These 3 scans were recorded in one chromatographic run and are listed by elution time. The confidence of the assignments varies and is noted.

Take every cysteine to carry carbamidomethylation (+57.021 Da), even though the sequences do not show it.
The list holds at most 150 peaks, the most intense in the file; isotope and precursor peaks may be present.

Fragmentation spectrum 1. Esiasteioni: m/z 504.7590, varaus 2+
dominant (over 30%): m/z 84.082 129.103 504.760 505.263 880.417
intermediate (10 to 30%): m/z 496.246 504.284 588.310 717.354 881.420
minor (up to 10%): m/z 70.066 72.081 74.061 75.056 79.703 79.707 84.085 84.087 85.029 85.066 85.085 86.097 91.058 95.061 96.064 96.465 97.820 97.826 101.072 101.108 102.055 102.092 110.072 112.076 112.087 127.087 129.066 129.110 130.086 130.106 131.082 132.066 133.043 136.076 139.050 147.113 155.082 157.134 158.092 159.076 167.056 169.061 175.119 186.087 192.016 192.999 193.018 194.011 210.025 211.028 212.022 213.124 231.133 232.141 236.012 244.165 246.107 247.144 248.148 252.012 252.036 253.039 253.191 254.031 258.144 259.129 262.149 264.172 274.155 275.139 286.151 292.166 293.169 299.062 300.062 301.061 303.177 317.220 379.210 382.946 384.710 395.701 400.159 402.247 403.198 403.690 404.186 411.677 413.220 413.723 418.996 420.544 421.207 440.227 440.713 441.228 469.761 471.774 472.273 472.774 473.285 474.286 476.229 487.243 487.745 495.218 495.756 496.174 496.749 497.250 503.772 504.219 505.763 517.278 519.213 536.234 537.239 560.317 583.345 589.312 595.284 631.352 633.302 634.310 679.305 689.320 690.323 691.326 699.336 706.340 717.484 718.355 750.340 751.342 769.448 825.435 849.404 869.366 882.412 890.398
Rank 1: KYVAEDQR, tentative
Measured neutral mass: 1007.503 Da
Fragment assignments:
504.760,parent++
84.082,imm(K-NH3)
505.263,parent++ isotope
880.417,y7
717.354,y6
496.246,parent-NH3++
881.420,y7 isotope
101.108,a1
496.749,parent-NH3++ isotope
718.355,y6 isotope
505.763,parent++ 2nd isotope
292.166,b2
136.076,imm(Y)
175.119,y1
275.139,b2-NH3
303.177,y2
495.756,parent-H2O++
274.155,b2-H2O
497.250,parent-NH3++ 2nd isotope
72.081,imm(V)
158.092,y1-NH3
440.713,y7++
264.172,a2
286.151,y2-NH3
112.087,imm(R-NH3)
689.320,b6-NH3
706.340,b6
293.169,b2 isotope
102.055,imm(E)
101.072,imm(Q)

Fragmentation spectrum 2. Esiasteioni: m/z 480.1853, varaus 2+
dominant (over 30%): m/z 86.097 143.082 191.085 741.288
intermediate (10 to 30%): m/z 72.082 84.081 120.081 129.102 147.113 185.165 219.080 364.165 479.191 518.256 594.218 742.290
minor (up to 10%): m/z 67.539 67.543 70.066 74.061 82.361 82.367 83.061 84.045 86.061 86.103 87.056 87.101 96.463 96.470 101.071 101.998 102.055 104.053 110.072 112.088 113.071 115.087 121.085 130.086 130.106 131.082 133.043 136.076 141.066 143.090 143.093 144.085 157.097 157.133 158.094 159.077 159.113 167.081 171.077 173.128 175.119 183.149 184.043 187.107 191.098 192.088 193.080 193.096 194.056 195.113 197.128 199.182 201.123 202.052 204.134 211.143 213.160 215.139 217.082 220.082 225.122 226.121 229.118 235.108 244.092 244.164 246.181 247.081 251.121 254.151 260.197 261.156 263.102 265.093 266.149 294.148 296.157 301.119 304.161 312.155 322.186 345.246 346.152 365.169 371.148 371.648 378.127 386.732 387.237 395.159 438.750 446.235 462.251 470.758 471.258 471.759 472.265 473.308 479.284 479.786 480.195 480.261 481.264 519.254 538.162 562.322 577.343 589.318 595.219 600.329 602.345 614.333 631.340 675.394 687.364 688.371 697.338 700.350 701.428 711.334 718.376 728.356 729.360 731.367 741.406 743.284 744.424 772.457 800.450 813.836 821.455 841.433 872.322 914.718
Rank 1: SMFDDCGK, good
Source protein: ATP synthase subunit b (WBGene00089743, A0A454Y653); Residues: 68-75; Measured neutral mass: 958.356 Da
Fragment assignments:
191.085,a2
741.288,y6
120.081,imm(F)
219.080,b2
594.218,y5
742.290,y6 isotope
147.113,y1
129.102,y1-H2O
364.165,y3
84.081,imm(K-NH3)
104.053,imm(M)
130.086,y1-NH3
371.148,y6++
204.134,y2
192.088,a2 isotope
595.219,y5 isotope
872.322,y7
378.127,int(FDD)
538.162,int(FDDC)
133.043,imm(C(cam))
371.648,y6++ isotope
121.085,imm(F) isotope
346.152,y3-H2O
130.106,y1-H2O isotope
365.169,y3 isotope
220.082,b2 isotope
187.107,y2-NH3

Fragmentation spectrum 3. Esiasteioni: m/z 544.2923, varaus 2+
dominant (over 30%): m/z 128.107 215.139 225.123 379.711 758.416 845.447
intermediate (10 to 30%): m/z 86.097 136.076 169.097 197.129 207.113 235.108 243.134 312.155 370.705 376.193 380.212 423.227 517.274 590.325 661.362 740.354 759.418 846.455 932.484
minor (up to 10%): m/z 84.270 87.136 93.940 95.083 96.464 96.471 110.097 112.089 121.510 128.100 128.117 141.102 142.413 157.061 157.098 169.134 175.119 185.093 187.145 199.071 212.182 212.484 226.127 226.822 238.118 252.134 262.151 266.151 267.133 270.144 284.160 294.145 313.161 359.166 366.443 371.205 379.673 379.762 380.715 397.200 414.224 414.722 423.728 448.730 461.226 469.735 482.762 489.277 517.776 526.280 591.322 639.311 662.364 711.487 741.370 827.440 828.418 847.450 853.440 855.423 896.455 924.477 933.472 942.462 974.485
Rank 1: unassigned
Measured neutral mass: 1086.570 Da

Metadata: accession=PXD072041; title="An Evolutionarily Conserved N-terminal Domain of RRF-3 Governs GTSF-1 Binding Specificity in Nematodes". The study covers Caenorhabditis briggsae and Pristionchus pacificus. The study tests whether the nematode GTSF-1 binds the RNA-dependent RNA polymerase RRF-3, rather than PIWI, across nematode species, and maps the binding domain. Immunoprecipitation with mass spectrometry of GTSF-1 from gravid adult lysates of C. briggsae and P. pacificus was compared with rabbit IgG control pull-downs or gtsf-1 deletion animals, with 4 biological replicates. Sample details: material: whole animals (gravid adults); genotype: wild type; treatment: IgG control (rabbit IgG); time: adult; extract: immunoprecipitation. For digestion, trypsin was used. The mass spectrometer used was Q Exactive Plus, with HCD as the fragmentation method.